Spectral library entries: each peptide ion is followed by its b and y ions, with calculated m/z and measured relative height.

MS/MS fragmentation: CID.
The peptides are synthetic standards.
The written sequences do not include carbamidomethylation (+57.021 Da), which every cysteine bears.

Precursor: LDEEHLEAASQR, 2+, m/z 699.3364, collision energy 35
(229.1183 3%) [b2]
(303.1775 3%) [y2]
(358.1609 3%) [b3]
(369.1768 1%) [b6(2+)]
(390.2096 24%) [y3]
(456.2383 35%) [y8(2+)]
(461.2467 27%) [y4]
(469.2167 2%) [b8(2+)]
(487.2035 4%) [b4]
(504.7353 1%) [b9(2+)]
(520.7596 13%) [y9(2+)]
(532.2838 58%) [y5]
(548.2513 1%) [b10(2+)]
(585.2809 48%) [y10(2+)]
(612.2806 1%) [b11(2+)]
(624.2624 36%) [b5]
(642.7944 26%) [y11(2+)]
(661.3264 100%) [y6]
(737.3464 47%) [b6]
(774.4105 74%) [y7]
(866.3890 35%) [b7]
(911.4694 45%) [y8]
(937.4261 19%) [b8]
(1008.4633 23%) [b9]
(1040.5120 8%) [y9]
(1095.4952 3%) [b10]
(1169.5546 3%) [y10]
(1223.5538 3%) [b11]
(1284.5815 1%) [y11]

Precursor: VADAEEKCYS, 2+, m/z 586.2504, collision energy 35
(171.1128 2%) [b2]
(269.1132 13%) [y2]
(286.1397 10%) [b3]
(357.1768 6%) [b4]
(372.1821 1%) [b7(2+)]
(429.1439 6%) [y3]
(443.6842 1%) [y7(2+)]
(452.1975 14%) [b8(2+)]
(486.2195 12%) [b5]
(501.1977 6%) [y8(2+)]
(533.7291 100%) [b9(2+)]
(536.7162 4%) [y9(2+)]
(557.2388 14%) [y4]
(615.2620 15%) [b6]
(686.2814 24%) [y5]
(743.3570 8%) [b7]
(815.3240 18%) [y6]
(886.3611 12%) [y7]
(903.3876 44%) [b8]
(1001.3881 33%) [y8]
(1066.4509 13%) [b9]
(1072.4252 2%) [y9]

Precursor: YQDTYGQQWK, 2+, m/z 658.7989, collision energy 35
(292.1292 38%) [b2]
(333.1921 10%) [y2]
(405.2007 1%) [y6(2+)]
(407.1561 16%) [b3]
(461.2507 7%) [y3]
(508.2038 9%) [b4]
(513.2380 1%) [y8(2+)]
(577.2673 9%) [y9(2+)]
(589.3093 6%) [y4]
(646.3307 47%) [y5]
(671.2672 6%) [b5]
(728.2886 2%) [b6]
(809.3940 30%) [y6]
(856.3472 5%) [b7]
(910.4418 25%) [y7]
(984.4058 5%) [b8]
(1025.4686 100%) [y8]
(1153.5272 3%) [y9]
(1170.4851 6%) [b9]

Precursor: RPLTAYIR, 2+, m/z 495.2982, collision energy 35
(175.1190 23%) [y1]
(254.1611 3%) [b2]
(261.6554 1%) [y4(2+)]
(270.1686 1%) [b5(2+)]
(288.2030 2%) [y2]
(312.1792 1%) [y5(2+)]
(351.7003 3%) [b6(2+)]
(367.2452 2%) [b3]
(368.7213 1%) [y6(2+)]
(408.2423 5%) [b7(2+)]
(417.2476 13%) [y7(2+)]
(451.2664 3%) [y3]
(468.2929 3%) [b4]
(522.3035 6%) [y4]
(539.3300 12%) [b5]
(623.3511 14%) [y5]
(702.3933 40%) [b6]
(736.4352 10%) [y6]
(815.4774 52%) [b7]
(833.4880 100%) [y7]

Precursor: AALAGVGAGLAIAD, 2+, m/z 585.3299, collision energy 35
(205.0819 17%) [y2]
(256.1656 8%) [b3]
(318.1660 5%) [y3]
(327.2027 11%) [b4]
(384.2242 6%) [b5]
(389.2031 9%) [y4]
(483.2926 100%) [b6]
(502.2871 3%) [y5]
(540.3140 9%) [b7]
(559.3086 20%) [y6]
(611.3511 13%) [b8]
(630.3457 4%) [y7]
(668.3726 2%) [b9]
(687.3672 93%) [y8]
(781.4567 15%) [b10]
(786.4356 5%) [y9]
(843.4570 26%) [y10]
(852.4938 19%) [b11]
(914.4942 13%) [y11]
(965.5778 65%) [b12]
(1027.5782 1%) [y12]
(1036.6150 9%) [b13]